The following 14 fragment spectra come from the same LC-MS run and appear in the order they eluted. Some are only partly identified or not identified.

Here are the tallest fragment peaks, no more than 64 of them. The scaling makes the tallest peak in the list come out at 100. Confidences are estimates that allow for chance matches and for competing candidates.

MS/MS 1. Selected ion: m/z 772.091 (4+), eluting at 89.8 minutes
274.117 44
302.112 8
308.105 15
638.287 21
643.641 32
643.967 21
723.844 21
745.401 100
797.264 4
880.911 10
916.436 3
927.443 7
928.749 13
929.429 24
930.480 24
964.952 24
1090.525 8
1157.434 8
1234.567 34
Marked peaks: 274.117 a2 | 302.112 b2 | 638.287 y7 | 643.641 y19+++ | 723.844 y14++ | 880.911 y17++ | 916.436 y18++ | 928.749 y27+++ | 964.952 y19++ | 1157.434 b10
Assignment: DWDDDKHSGTPAAQDERPESPIGGPAAEH (uncertain, 60%)

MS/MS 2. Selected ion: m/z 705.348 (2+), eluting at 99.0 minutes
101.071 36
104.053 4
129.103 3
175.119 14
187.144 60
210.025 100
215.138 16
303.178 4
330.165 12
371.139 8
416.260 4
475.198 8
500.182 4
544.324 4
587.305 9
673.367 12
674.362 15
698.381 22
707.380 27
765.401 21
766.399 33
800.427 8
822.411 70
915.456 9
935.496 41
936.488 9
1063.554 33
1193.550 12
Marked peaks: 101.071 imm Q | 104.053 imm M | 175.119 y1 | 303.178 y2 | 416.260 y3 | 475.198 b4 | 544.324 y4 | 587.305 y9-H2O++ | 707.380 y5 | 822.411 y6 | 935.496 y7 | 1063.554 y8
Assignment: MSQQIDYQLQR (secure, 99%)
Explained intensity: 42%
Protein: histidine kinase (phoQ, Q88NM0)
Position in protein: 284-294

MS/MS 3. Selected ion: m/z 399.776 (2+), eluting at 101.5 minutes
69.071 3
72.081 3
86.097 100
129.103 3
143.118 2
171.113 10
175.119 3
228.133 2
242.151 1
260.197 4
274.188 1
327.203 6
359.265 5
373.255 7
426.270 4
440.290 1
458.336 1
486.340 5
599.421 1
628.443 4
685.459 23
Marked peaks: 72.081 imm V | 86.097 imm L/I | 129.103 y1-H2O | 143.118 a2 | 171.113 b2 | 228.133 internal GAV | 242.151 b3 | 260.197 y2 | 327.203 internal GAVV | 359.265 y3 | 440.290 b5 | 458.336 y4 | 628.443 y6 | 685.459 y7
Assignment: IGAVVVLK (probable, 95%)
Explained intensity: 87%
Protein: Elongation factor Ts (tsf, Q88MH9)
Position in protein: 152-159

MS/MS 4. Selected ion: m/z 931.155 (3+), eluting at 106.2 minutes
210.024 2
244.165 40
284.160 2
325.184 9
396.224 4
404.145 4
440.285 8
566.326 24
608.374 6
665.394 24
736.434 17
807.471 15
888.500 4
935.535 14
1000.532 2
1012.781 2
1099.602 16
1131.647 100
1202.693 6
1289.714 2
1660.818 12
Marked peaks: 244.165 y2 | 284.160 b3-H2O | 325.184 internal PVQ | 396.224 internal APVQ | 440.285 y4 | 566.326 y12++ | 608.374 y6 | 665.394 y7 | 736.434 y8 | 807.471 y9 | 935.535 y10 | 1000.532 b10 | 1099.602 b11 | 1131.647 y12 | 1202.693 y13 | 1289.714 y14 | 1660.818 b18
Assignment: STINTGKLNAVSSGGDSAPVQAAGPAPVPK (probable, 90%)
Explained intensity: 96%
Protein: Ribonucleoside-diphosphate reductase (nrdA, Q88NM8)
Position in protein: 917-946

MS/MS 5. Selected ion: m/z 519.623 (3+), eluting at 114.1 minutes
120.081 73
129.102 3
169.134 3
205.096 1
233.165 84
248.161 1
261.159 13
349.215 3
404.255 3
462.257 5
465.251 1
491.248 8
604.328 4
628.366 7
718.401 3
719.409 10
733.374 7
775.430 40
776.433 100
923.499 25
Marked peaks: 129.102 y1-H2O | 465.251 y9++ | 491.248 y5 | 604.328 y6 | 628.366 b6 | 733.374 y7
Assignment: LKTDGLPVEIGGTEK (probable, 90%)
Explained intensity: 8%
Protein: Leucine--tRNA ligase (leuS, Q88DN1)
Position in protein: 613-627

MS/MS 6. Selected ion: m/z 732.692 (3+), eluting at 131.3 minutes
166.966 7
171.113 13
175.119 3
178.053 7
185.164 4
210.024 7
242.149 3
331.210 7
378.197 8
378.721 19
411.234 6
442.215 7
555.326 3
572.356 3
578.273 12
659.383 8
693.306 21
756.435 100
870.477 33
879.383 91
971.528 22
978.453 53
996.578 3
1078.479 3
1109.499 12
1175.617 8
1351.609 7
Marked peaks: 175.119 y1 | 331.210 y3 | 378.721 y7++ | 555.326 y5-NH3 | 572.356 y5 | 659.383 y6 | 756.435 y7 | 870.477 y8 | 971.528 y9 | 1078.479 b10 | 1175.617 y11
Assignment: YQKGDNDSLGFTNPSQLGVR (probable, 90%)
Explained intensity: 45%
Protein: Outer membrane efflux protein (PP_4923, Q88DA4)
Position in protein: 286-305
Likely also present: IGANMVWDAESSGK (2+, m/z 732.84): 171.113 b2 | 242.149 b3 | 378.197 y4 | 578.273 y6 | 693.306 y7 | 879.383 y8 | 978.453 y9 | 1109.499 y10

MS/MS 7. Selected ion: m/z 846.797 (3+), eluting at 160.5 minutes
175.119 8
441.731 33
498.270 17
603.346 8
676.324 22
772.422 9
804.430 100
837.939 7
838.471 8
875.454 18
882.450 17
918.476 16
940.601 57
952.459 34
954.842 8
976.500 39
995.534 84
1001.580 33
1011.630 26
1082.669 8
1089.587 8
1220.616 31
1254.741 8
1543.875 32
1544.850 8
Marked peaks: 175.119 y1 | 441.731 b7++ | 498.270 b8++ | 603.346 b10++ | 676.324 y6 | 772.422 y14++ | 804.430 y7 | 875.454 y8 | 882.450 b7 | 976.500 y9 | 995.534 b8 | 1089.587 y10 | 1220.616 y11 | 1543.875 y14 | 1544.850 b13-H2O
Assignment: LRQQNNQIPIIMLTAKGDELSR (probable, 90%)
Explained intensity: 68%
Protein: DNA-binding dual transcriptional regulator OmpR (ompR, Q88R87)
Position in protein: 76-97

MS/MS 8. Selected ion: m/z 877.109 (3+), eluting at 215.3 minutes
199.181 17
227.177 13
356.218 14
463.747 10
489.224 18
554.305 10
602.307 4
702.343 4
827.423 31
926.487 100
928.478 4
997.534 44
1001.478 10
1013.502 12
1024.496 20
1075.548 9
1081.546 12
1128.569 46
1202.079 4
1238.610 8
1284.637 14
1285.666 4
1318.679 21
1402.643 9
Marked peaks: 199.181 internal LL-CO | 227.177 internal LL | 463.747 y8++ | 489.224 y4 | 602.307 y5 | 827.423 b7 | 926.487 y8 | 997.534 y9 | 1013.502 b8 | 1128.569 y10 | 1284.637 y12
Assignment: AVREELEWQGFGVMAPNLLGC[Carbamidomethyl]PR (probable, 90%)
Explained intensity: 71%
Protein: DNA-binding transcriptional repressor PaaX(Phenylacetyl-CoA) (paaX, Q88HR7)
Position in protein: 128-150

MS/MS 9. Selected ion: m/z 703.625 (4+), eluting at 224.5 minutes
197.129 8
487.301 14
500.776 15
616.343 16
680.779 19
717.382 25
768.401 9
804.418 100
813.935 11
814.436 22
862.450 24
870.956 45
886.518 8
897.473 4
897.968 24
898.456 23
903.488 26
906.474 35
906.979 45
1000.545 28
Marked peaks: 197.129 internal PV | 487.301 y4 | 500.776 y9++ | 616.343 y5 | 717.382 y6 | 804.418 y7 | 813.935 b14++ | 862.450 b15-NH3++ | 870.956 b15++ | 897.473 b16-H2O++ | 897.968 b16-NH3++ | 903.488 y8 | 906.474 b16++ | 906.979 b16++ iso1 | 1000.545 y9
Assignment: QINKFIEVFDHALANAPVSTEQALR (probable, 90%)
Explained intensity: 84%
Protein: SAM-dependent methyltransferase (PP_5469, A0A140FW18)
Position in protein: 171-195

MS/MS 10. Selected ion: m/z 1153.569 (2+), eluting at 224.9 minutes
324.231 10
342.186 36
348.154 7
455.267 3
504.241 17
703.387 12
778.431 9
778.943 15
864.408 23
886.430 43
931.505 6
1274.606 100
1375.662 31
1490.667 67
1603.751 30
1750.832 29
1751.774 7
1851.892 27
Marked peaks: 324.231 internal PIL | 342.186 b3 | 455.267 b4 | 504.241 y4 | 703.387 b6 | 886.430 y8 | 931.505 b8 | 1274.606 y12 | 1375.662 y13 | 1490.667 y14 | 1603.751 y15 | 1750.832 y16 | 1851.892 y17
Assignment: MPILTFIDTPGAYPGIDAEER (probable, 90%)
Explained intensity: 87%
Protein: Acetyl-coenzyme A carboxylase carboxyl transferase subunit alpha (accA, Q88MG4)
Position in protein: 152-172

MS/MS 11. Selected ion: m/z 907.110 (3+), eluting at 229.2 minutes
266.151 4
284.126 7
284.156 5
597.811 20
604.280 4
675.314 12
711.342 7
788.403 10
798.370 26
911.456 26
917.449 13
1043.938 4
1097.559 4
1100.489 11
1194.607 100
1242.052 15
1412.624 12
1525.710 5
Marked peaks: 597.811 y11++ | 711.342 y6 | 798.370 y7 | 911.456 y8 | 1097.559 y10 | 1194.607 y11 | 1412.624 b12 | 1525.710 b13
Assignment: SELKWFEAGC[Carbamidomethyl]FGIPSVLSSTANYR (probable, 90%)
Explained intensity: 70%
Protein: Glycosyl transferase (PP_1786, Q88LZ0)
Position in protein: 644-667

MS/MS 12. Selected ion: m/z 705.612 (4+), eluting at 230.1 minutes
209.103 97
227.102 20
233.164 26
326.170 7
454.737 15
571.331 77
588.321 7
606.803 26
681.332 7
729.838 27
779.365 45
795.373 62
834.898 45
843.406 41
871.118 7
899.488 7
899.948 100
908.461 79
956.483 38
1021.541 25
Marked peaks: 209.103 b2 | 227.102 internal PE | 326.170 internal PEV | 454.737 b8++ | 588.321 y5 | 606.803 y11++ | 681.332 b6 | 729.838 y13++ | 779.365 y14++ | 795.373 b7 | 834.898 y15-NH3++ | 843.406 y15++ | 871.118 y23+++ | 899.948 y16++ | 908.461 b8 | 956.483 y17++ | 1021.541 b9
Assignment: AHPEVFNLLLQVMDHGTLTDNNGRK (probable, 90%)
Explained intensity: 85%
Protein: ATP-dependent serine protease (clpA, Q88FS5)
Position in protein: 573-597

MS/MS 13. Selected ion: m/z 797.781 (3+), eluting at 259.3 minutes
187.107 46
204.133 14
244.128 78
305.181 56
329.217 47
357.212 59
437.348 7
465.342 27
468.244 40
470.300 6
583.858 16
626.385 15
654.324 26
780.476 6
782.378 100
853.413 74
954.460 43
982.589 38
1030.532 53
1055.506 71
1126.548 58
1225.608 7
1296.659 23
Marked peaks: 187.107 b2 | 204.133 y2 | 244.128 b3 | 305.181 y3 | 329.217 a4 | 357.212 b4 | 468.244 y4 | 470.300 b5 | 654.324 y5 | 782.378 y7 | 853.413 y8 | 954.460 y9 | 982.589 b11 | 1055.506 y10 | 1126.548 y11 | 1225.608 y12 | 1296.659 y13
Assignment: SVGILSGLAIAIAVATTAGAWYTGK (secure, 99%)
Explained intensity: 86%
Protein: DUF945 domain-containing protein (PP_1230, Q88NH9)
Position in protein: 4-28

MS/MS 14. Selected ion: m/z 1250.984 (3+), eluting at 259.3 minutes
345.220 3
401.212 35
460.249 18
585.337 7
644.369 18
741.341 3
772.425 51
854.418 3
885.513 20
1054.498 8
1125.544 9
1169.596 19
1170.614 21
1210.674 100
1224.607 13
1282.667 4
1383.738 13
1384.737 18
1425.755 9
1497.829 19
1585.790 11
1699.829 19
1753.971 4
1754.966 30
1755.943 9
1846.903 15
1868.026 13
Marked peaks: 345.220 y3 | 460.249 y4 | 644.369 y6 | 741.341 b8 | 772.425 y8 | 854.418 b9 | 885.513 y9 | 1054.498 b11 | 1125.544 b12 | 1170.614 y23-NH3++ | 1210.674 y12 | 1224.607 b13 | 1384.737 y28++ | 1425.755 y14 | 1585.790 y15 | 1699.829 y16 | 1846.903 y17
Assignment: SGEPVAEAIEAAVGLGVAAVLFNC[Carbamidomethyl]SQPEVIGAAIDVAR (probable, 90%)
Explained intensity: 69%
Protein: Homocysteine S-methyltransferase family protein (PP_0658, Q88Q40)
Position in protein: 196-233

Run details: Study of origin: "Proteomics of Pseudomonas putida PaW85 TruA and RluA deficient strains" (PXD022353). This one is from Pseudomonas putida KT2440. Experimental condition: strain: PaW85 (KT2440 isogenic); material: whole cells; genotype: truA deletion; medium: M9 glucose + casamino acids; time: mid-log phase. Digestion: trypsin. The spectra were recorded on LTQ Orbitrap XL.